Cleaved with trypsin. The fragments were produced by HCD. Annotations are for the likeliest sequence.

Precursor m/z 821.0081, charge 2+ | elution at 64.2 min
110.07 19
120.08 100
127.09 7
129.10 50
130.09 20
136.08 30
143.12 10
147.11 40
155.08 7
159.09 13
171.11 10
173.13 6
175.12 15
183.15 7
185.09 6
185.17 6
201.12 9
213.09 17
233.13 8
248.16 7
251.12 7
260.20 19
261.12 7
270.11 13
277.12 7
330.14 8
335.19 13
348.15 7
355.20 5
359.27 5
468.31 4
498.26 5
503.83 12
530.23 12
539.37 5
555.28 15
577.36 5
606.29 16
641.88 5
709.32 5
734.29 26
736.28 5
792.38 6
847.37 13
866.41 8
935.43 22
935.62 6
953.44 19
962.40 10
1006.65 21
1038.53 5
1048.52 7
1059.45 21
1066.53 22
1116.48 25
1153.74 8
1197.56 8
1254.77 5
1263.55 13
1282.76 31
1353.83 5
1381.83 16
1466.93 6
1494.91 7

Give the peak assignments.
ion	m/z
y1	147.11
y2	260.20
y3	359.27
b2	171.11
b5	539.37
b9	935.62
b9^2	468.31
b10	1006.65
b10^2	503.83
b11^2	577.36
b12	1282.76
b12^2	641.88
b13	1381.83
b14	1494.91
y1-H2O	129.10
y1-NH3	130.09
a2	143.12
a12	1254.77
a13	1353.83
int AFE-H2O	330.14
int AFE	348.15
imm F	120.08

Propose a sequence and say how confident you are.
#1 VALVRPVSIAFEVIK, 99%

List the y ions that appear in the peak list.
y1, y2 and y3.